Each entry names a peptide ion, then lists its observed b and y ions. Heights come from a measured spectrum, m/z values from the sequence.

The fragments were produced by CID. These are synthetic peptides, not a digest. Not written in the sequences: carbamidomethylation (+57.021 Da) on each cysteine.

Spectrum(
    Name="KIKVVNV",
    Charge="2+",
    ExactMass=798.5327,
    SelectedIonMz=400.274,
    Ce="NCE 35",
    mass_to_charge=[118.086, 232.129, 235.178, 242.186, 284.713, 331.198, 336.226, 341.734, 370.281, 430.266, 469.350, 558.361, 568.418, 671.445, 682.461],
    RelativeIntensity=[0.08, 0.36, 0.03, 0.22, 0.07, 0.15, 0.05, 0.78, 0.26, 0.07, 0.15, 0.51, 0.59, 1.00, 0.37],
    annotation=["y1", "y2", "b4^2", "b2", "b5^2", "y3", "y6^2", "b6^2", "b3", "y4", "b4", "y5", "b5", "y6", "b6"]
)

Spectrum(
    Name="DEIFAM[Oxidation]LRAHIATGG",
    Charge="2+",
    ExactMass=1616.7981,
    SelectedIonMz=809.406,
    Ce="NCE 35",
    mass_to_charge=[245.077, 305.146, 358.161, 418.230, 496.747, 505.229, 521.777, 532.266, 555.289, 557.295, 576.266, 600.795, 626.326, 630.830, 657.337, 687.372, 692.856, 723.302, 743.380, 751.893, 771.890, 782.427, 836.386, 895.511, 992.487, 1042.546, 1063.524, 1113.583, 1200.583, 1260.652, 1313.667, 1384.704],
    RelativeIntensity=[0.03, 0.02, 0.07, 0.07, 0.01, 0.04, 0.03, 0.02, 0.11, 0.05, 0.05, 0.81, 0.06, 0.18, 0.72, 0.23, 1.00, 0.08, 0.42, 0.27, 0.45, 0.20, 0.03, 0.10, 0.17, 0.12, 0.19, 0.12, 0.28, 0.07, 0.09, 0.02],
    annotation=["b2", "y4", "b3", "y5", "b8^2", "b4", "y10^2", "b9^2", "y6", "y11^2", "b5", "b10^2", "y7", "y12^2", "b11^2", "y13^2", "b12^2", "b6", "b13^2", "y14^2", "b14^2", "y8", "b7", "y9", "b8", "y10", "b9", "y11", "b10", "y12", "b11", "b12"]
)

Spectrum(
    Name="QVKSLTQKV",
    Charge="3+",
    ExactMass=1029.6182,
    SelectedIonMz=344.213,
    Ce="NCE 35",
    mass_to_charge=[238.147, 329.200, 338.205, 374.240, 402.253, 457.277, 475.287],
    RelativeIntensity=[0.02, 0.01, 1.00, 0.02, 0.01, 0.02, 0.03],
    annotation=["y4^2", "b6^2", "y6^2", "y3", "y7^2", "b8^2", "y4"]
)

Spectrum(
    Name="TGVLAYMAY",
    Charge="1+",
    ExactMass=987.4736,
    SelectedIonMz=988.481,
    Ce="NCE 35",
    mass_to_charge=[442.266, 547.222, 605.329, 618.259, 731.343, 736.370, 807.407, 830.412, 887.433],
    RelativeIntensity=[0.03, 0.08, 0.25, 0.02, 0.11, 0.55, 1.00, 0.03, 0.06],
    annotation=["b5", "y4", "b6", "y5", "y6", "b7", "b8", "y7", "y8"]
)

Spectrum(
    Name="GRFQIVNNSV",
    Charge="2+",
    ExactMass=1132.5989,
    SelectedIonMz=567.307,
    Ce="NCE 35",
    mass_to_charge=[205.118, 214.130, 319.161, 361.198, 408.230, 433.204, 465.251, 489.257, 508.767, 532.273, 538.796, 602.341, 645.357, 701.409, 773.415, 815.452, 920.484, 929.495, 1016.527],
    RelativeIntensity=[0.04, 0.02, 0.04, 0.01, 0.01, 0.23, 0.05, 0.10, 1.00, 0.21, 0.02, 0.29, 0.06, 0.47, 0.01, 0.13, 0.03, 0.11, 0.02],
    annotation=["y2", "b2", "y3", "b3", "b7^2", "y4", "b8^2", "b4", "b9^2", "y5", "y9^2", "b5", "y6", "b6", "y7", "b7", "y8", "b8", "b9"]
)

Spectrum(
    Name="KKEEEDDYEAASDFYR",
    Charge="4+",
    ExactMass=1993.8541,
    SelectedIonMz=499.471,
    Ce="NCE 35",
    mass_to_charge=[175.119, 215.447, 243.129, 257.197, 258.145, 300.642, 322.666, 338.182, 344.158, 346.486, 380.180, 386.240, 389.500, 413.179, 415.196, 437.693, 465.869, 479.717, 485.251, 504.211, 515.282, 519.225, 553.234, 561.249, 583.746, 600.278, 619.265, 622.927, 644.325, 654.783, 676.276, 687.310, 698.299, 740.797, 755.813, 758.347, 759.352, 829.384],
    RelativeIntensity=[0.06, 0.01, 0.04, 0.01, 0.02, 0.09, 0.02, 0.24, 0.46, 0.02, 0.19, 0.06, 0.06, 0.21, 0.07, 0.46, 0.31, 0.16, 0.67, 0.02, 0.08, 0.26, 0.09, 0.05, 0.73, 0.33, 0.95, 0.18, 0.06, 1.00, 0.04, 0.52, 0.20, 0.07, 0.26, 0.07, 0.03, 0.04],
    annotation=["y1", "b5^3", "y3^2", "b2", "b4^2", "y4^2", "b5^2", "y2", "y5^2", "b8^3", "b6^2", "b3", "b9^3", "b10^3", "y7^2", "b7^2", "b12^3", "y8^2", "y3", "b13^3", "b4", "b8^2", "b14^3", "y9^2", "b9^2", "y4", "b10^2", "y15^3", "b5", "b11^2", "y11^2", "y5", "b12^2", "y12^2", "b13^2", "y6", "b6", "y7"]
)

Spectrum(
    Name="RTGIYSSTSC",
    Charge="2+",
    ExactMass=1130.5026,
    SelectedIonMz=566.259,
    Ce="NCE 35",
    mass_to_charge=[179.048, 258.156, 266.081, 315.178, 367.128, 383.198, 428.262, 433.722, 454.160, 477.238, 541.192, 591.325, 678.357, 704.256, 765.389, 817.340, 866.437, 874.361, 953.469],
    RelativeIntensity=[0.25, 0.02, 0.43, 0.01, 0.14, 0.01, 0.44, 0.01, 0.22, 0.09, 0.68, 0.53, 0.40, 0.74, 0.27, 0.02, 0.86, 0.03, 1.00],
    annotation=["y1", "b2", "y2", "b3", "y3", "b7^2", "b4", "b8^2", "y4", "b9^2", "y5", "b5", "b6", "y6", "b7", "y7", "b8", "y8", "b9"]
)

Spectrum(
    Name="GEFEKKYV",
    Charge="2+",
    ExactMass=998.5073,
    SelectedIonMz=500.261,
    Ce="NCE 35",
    mass_to_charge=[187.071, 281.150, 334.140, 407.229, 409.245, 441.721, 463.182, 471.750, 537.340, 591.277, 666.382, 719.372, 813.451, 882.436],
    RelativeIntensity=[0.13, 0.21, 0.09, 1.00, 0.09, 0.68, 0.19, 0.06, 0.15, 0.03, 0.10, 0.26, 0.18, 0.07],
    annotation=["b2", "y2", "b3", "y6^2", "y3", "b7^2", "b4", "y7^2", "y4", "b5", "y5", "b6", "y6", "b7"]
)

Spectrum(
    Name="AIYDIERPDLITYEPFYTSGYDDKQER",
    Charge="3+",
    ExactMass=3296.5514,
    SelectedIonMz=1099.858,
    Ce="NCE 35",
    mass_to_charge=[348.192, 395.688, 431.227, 432.220, 463.219, 477.220, 479.753, 505.731, 537.267, 549.247, 560.315, 576.303, 593.809, 599.770, 650.351, 675.342, 681.302, 700.875, 705.345, 754.836, 782.406, 790.369, 803.363, 846.928, 861.446, 867.884, 895.454, 949.416, 953.432, 958.499, 968.988, 999.939, 1010.454, 1050.520, 1056.481, 1073.526, 1113.023, 1144.560, 1170.537, 1186.610, 1198.533, 1219.063, 1254.602, 1297.114, 1299.694, 1312.116, 1361.597, 1369.629, 1400.742, 1418.177, 1433.677, 1475.691, 1497.706, 1508.665, 1557.222, 1562.227, 1563.805, 1605.718, 1692.848, 1734.761, 1936.969, 1998.872],
    RelativeIntensity=[0.03, 0.03, 0.03, 0.09, 0.05, 0.03, 0.05, 0.09, 0.09, 0.12, 0.44, 0.09, 0.03, 0.25, 0.09, 0.45, 0.20, 0.06, 0.06, 0.14, 0.11, 0.25, 0.94, 0.11, 0.39, 0.14, 0.14, 0.17, 1.00, 0.12, 0.52, 0.36, 0.78, 0.28, 0.19, 0.56, 0.06, 0.08, 0.17, 0.28, 0.73, 0.17, 0.16, 0.09, 0.67, 0.12, 0.45, 0.17, 0.30, 0.16, 0.03, 0.11, 0.03, 0.23, 0.08, 0.16, 0.36, 0.92, 0.92, 0.12, 0.08, 0.03],
    annotation=["b3", "y6^2", "b7^2", "y3", "b4", "y7^2", "b8^2", "y8^2", "b9^2", "y9^2", "y4", "b5", "b10^2", "y10^2", "b11^2", "y5", "y11^2", "b12^2", "b6", "y12^2", "b13^2", "y6", "y13^2", "b14^2", "b7", "y14^2", "b15^2", "y15^2", "y7", "b8", "b16^2", "y16^2", "y8", "b17^2", "y17^2", "b9", "y18^2", "b19^2", "y19^2", "b10", "y10", "y20^2", "b21^2", "y21^2", "b11", "b22^2", "y11", "b23^2", "b12", "y23^2", "b24^2", "y24^2", "b25^2", "y12", "y25^2", "b26^2", "b13", "y13", "b14", "y14", "b16", "y16"]
)

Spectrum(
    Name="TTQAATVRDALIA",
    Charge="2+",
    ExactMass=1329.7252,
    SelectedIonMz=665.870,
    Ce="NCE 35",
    mass_to_charge=[203.139, 316.223, 331.161, 473.235, 508.262, 564.804, 621.346, 658.388, 757.457, 829.453, 858.504, 929.541, 1000.579, 1015.517, 1128.637],
    RelativeIntensity=[0.03, 0.01, 0.01, 0.01, 0.03, 0.41, 1.00, 0.02, 0.02, 0.03, 0.05, 0.03, 0.02, 0.06, 0.36],
    annotation=["y2", "y3", "b3", "b5", "b10^2", "b11^2", "b12^2", "y6", "y7", "b8", "y8", "y9", "y10", "b10", "y11"]
)

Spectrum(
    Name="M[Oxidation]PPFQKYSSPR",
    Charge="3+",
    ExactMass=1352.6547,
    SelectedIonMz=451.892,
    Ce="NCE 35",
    mass_to_charge=[175.119, 245.095, 272.172, 305.153, 359.204, 369.201, 373.189, 433.230, 446.236, 489.217, 498.236, 506.764, 541.752, 555.291, 590.279, 603.817, 609.299, 617.275, 737.394, 745.370],
    RelativeIntensity=[0.01, 0.05, 0.04, 0.09, 0.11, 0.05, 0.04, 0.27, 0.42, 0.04, 0.03, 0.06, 0.01, 1.00, 0.03, 0.49, 0.15, 0.06, 0.01, 0.04],
    annotation=["y1", "b2", "y2", "y5^2", "y3", "y6^2", "b6^2", "y7^2", "y4", "b4", "b8^2", "y8^2", "b9^2", "y9^2", "b10^2", "y10^2", "y5", "b5", "y6", "b6"]
)